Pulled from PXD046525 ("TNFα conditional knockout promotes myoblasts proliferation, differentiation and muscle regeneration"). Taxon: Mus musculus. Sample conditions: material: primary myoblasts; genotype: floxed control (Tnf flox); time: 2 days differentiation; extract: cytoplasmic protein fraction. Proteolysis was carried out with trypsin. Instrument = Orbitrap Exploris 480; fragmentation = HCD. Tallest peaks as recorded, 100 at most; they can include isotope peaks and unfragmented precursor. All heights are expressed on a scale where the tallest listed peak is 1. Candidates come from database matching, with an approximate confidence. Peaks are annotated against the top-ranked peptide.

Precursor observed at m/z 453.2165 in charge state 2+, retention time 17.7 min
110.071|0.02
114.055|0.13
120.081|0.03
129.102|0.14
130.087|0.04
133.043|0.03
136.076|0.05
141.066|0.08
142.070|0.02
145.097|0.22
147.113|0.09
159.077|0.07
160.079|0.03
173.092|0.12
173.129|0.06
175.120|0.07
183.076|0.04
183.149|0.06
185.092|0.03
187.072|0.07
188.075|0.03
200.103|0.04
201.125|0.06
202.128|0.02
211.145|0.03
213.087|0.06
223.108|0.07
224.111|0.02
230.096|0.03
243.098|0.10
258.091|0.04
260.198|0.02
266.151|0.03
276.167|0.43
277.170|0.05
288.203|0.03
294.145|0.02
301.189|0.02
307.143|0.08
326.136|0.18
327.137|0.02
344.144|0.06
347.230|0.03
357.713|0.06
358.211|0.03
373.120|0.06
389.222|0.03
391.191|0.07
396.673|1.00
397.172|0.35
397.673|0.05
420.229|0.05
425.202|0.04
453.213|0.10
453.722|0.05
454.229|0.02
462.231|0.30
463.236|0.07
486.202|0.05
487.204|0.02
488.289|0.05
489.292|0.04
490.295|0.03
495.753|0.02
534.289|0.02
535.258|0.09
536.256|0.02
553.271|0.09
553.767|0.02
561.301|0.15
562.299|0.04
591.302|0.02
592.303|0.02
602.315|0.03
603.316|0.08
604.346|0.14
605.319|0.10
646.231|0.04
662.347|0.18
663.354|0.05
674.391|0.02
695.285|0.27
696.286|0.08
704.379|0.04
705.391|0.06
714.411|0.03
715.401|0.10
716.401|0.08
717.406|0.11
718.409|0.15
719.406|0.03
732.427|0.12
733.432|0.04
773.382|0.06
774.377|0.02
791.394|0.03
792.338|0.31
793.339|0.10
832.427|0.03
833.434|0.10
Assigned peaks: y1 = 147.113, y2 = 307.143, y3 = 420.229, y4 = 535.258, y5 = 695.285, y6 = 792.338, y6++ = 396.673, b2 = 211.145, b4 = 486.202, y1-H2O = 129.102, y1-NH3 = 130.087, a2 = 183.149, prec++ = 453.213, int. PC[Carbamidomethyl]D = 373.120, int. PC[Carbamidomethyl]DIC[Carbamidomethyl] = 646.231, immonium C(cam) = 133.043, y6++ M+1 = 397.172, y6++ M+2 = 397.673, b4 M+1 = 487.204, y4 M+1 = 536.256, y5 M+1 = 696.286, y6 M+1 = 793.339
Possible identities:
  LPC[Carbamidomethyl]DIC[Carbamidomethyl]K 99%
Modifications: carbamidomethylation on C3 and carbamidomethylation on C6
Calculated mass: 904.4147 Da
Backbone bonds with an ion: 6 of 6
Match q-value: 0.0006
From protein: Prosaposin (Psap, Q61207)
Position in protein: 61-67
Species: Mus musculus
Termini: one end was not made by the enzyme